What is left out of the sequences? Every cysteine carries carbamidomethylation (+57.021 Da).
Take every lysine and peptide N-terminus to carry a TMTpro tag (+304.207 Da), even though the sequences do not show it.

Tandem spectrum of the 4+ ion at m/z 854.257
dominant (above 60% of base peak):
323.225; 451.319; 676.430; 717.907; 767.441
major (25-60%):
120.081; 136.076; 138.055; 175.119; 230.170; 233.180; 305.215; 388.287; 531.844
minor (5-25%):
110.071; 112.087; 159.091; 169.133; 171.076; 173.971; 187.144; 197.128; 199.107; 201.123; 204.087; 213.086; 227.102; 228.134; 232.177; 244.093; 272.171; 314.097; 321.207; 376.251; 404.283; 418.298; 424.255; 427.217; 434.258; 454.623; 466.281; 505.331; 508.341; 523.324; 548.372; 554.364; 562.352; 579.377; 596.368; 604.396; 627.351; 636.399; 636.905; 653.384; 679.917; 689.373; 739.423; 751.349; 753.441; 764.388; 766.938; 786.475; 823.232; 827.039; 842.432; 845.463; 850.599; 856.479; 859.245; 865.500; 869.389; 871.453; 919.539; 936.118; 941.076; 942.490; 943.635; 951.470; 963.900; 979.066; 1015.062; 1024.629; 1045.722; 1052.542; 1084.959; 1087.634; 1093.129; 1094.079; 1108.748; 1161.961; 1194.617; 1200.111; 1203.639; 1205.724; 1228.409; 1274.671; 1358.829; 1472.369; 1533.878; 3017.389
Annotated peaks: {"451.319": "y1", "579.377": "y2", "676.430": "y3", "636.399": "y5++", "1358.829": "y6", "679.917": "y6++", "786.475": "y8++", "941.076": "y11++", "418.298": "b1", "850.599": "b2", "531.844": "b4++", "596.368": "b5++", "653.384": "b7++", "717.907": "b8++", "1533.878": "b9", "767.441": "b9++", "865.500": "b11++", "979.066": "b13++", "244.093": "int. EGG", "424.255": "int. PVLN", "523.324": "int. PVLNV", "136.076": "imm(Y)", "305.215": "cleaved tag", "636.905": "y5++ 13C"}
Best candidate: LKPDEGGEVPVLNVSYKPQK
Est. probability: 99%
Calculated monoisotopic mass: 3413.0076 Da; Cleavages seen: 15 of 19; Species: Homo sapiens; Observed mass: 3412.999 Da

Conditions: The sample was taken from Homo sapiens. The protein sample was treated with trypsin for digestion. Instrument: Orbitrap Exploris 480 (fragmentation by HCD).